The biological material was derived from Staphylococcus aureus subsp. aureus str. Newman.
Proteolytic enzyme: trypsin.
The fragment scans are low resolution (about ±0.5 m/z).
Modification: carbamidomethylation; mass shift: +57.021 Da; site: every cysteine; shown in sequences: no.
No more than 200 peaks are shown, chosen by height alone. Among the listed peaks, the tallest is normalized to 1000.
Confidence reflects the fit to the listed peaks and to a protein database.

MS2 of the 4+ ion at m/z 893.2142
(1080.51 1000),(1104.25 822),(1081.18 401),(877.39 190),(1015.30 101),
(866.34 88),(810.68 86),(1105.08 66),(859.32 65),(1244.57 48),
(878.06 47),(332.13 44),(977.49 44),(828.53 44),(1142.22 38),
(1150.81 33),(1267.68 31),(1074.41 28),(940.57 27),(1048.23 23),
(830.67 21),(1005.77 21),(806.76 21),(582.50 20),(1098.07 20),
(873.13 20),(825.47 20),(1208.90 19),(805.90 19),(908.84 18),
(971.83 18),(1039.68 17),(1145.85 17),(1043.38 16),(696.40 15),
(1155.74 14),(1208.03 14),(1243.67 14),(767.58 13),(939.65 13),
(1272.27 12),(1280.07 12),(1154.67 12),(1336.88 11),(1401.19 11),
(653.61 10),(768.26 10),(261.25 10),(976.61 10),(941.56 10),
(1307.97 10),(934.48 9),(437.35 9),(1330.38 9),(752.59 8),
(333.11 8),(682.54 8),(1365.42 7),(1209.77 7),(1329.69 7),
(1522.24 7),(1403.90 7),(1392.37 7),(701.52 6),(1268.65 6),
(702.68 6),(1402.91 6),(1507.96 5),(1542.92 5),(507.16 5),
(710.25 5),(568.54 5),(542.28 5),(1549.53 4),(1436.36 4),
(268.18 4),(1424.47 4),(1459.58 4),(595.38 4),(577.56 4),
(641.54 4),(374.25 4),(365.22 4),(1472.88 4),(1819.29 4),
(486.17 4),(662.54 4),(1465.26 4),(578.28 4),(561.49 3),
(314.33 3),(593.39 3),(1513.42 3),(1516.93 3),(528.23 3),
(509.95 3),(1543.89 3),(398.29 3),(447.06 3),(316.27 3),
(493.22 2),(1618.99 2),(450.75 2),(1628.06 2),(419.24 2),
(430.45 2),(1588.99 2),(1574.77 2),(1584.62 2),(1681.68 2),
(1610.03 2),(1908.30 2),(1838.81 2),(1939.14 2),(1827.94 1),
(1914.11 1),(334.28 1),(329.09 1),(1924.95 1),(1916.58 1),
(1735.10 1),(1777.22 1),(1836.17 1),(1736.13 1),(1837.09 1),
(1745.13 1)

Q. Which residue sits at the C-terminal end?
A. K (lysine).

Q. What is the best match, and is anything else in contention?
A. M(ox)IAPVLEELAADYEGK(+8)ADILK(+8)LDVDENPSTAAK(+8) (prob. 98%)

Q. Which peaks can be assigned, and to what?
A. b(3) at 332.13, y(6) at 582.50, b(16)^2+ at 878.06, y(9) at 940.57, y(9) isotope at 941.56, y(27)^3+ at 977.49, y(28)^3+ at 1015.30, y(29)^3+ at 1048.23, y(30)-H2O^3+ at 1074.41, y(30)^3+ at 1080.51, y(31)^3+ at 1104.25, y(21)-H2O^2+ at 1142.22, y(23)^2+ at 1244.57, y(12) at 1267.68, y(12) isotope at 1268.65

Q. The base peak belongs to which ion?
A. The identity of the m/z 1080.51 peak is y(30)^3+: the last 30 residues (PVLEELAADYEGKADILKLDVDENPSTAAK), charge 3+.

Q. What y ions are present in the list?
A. y6, y9, y12, y23, y27, y28, y29, y30 and y31.

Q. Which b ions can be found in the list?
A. b3 and b16.

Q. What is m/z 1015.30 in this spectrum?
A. Peak m/z 1015.30 -> y(28)^3+: the last 28 residues (LEELAADYEGKADILKLDVDENPSTAAK), charge 3+.